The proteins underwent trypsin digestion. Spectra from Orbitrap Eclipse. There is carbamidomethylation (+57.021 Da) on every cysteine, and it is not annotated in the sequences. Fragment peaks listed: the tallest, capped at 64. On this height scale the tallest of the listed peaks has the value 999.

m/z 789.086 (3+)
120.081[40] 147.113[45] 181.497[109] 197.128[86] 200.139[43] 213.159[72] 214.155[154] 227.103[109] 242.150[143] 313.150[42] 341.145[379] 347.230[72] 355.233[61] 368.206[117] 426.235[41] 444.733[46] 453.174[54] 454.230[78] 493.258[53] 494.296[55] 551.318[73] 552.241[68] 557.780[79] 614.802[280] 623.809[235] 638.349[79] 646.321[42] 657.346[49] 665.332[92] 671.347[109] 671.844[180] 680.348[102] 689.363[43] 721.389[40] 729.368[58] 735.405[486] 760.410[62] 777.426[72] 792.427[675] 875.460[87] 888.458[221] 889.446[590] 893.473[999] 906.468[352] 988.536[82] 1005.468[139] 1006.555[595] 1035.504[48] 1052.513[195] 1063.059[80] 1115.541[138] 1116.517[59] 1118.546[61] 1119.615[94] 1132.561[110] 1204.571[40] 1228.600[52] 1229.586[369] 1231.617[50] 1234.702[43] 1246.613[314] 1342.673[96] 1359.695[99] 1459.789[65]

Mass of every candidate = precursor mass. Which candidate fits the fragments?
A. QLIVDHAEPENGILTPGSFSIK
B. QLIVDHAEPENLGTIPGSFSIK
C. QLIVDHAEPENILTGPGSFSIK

C, which is QLIVDHAEPENILTGPGSFSIK. The number of matched b and y ions is 14 for A, 17 for B and 19 for C.

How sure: high
Assignments:
mz,ion
893.473,y9
792.427,y8
1006.555,y10
889.446,b8-NH3
735.405,y7
341.145,internal-PEN
1229.586,b11-NH3
906.468,b8
1246.613,b11
614.802,b11-H2O++
623.809,b11++
888.458,b8-H2O
671.844,b12-NH3++
214.155,a2
242.150,b2
1115.541,b10-NH3
368.206,y7++
1132.561,b10
227.103,internal-EP
671.347,b12-H2O++
680.348,b12++
1359.695,b12
1342.673,b12-NH3
875.460,y9-H2O
557.780,b10-H2O++
638.349,y6
454.230,internal-PENI
551.318,b5-H2O
347.230,y3
777.426,b7
213.159,internal-IV
1459.789,y14
355.233,b3
494.296,y4
453.174,internal-DHAE
493.258,b9-H2O++
1228.600,b11-H2O
444.733,b8-H2O++
147.113,y1
689.363,b6-NH3
313.150,internal-TGPG
120.081,imm(F)
721.389,y14-H2O++